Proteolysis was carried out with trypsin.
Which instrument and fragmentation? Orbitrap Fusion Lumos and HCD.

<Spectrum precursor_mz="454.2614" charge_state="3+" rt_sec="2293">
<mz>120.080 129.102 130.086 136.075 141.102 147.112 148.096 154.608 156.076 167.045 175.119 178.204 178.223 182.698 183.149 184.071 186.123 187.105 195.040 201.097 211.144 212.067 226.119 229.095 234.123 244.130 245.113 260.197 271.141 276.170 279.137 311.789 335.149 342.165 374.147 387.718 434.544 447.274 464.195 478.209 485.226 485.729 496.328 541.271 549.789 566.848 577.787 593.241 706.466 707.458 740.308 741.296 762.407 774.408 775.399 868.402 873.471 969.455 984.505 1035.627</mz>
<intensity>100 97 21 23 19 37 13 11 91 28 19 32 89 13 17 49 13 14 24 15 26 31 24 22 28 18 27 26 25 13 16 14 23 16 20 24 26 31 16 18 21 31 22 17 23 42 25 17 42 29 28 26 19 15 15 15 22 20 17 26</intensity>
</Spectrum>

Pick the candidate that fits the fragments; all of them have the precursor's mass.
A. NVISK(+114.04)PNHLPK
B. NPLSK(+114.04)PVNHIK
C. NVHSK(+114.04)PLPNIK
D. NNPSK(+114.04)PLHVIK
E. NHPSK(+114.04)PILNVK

The answer is D, NNPSK(+114.04)PLHVIK. Matched fragment ions of the b and y series: 1 for A, 2 for B, 2 for C, 7 for D and 2 for E.

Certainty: 0.99
Fragment annotation: 129.102 (y1-H2O), 566.848 (y9(2+)), 706.466 (y6), 147.112 (y1), 212.067 (b2-NH3), 1035.627 (y8), 260.197 (y2), 229.095 (b2), 496.328 (y4), 130.086 (y1-NH3), 984.505 (b8-H2O), 201.097 (a2)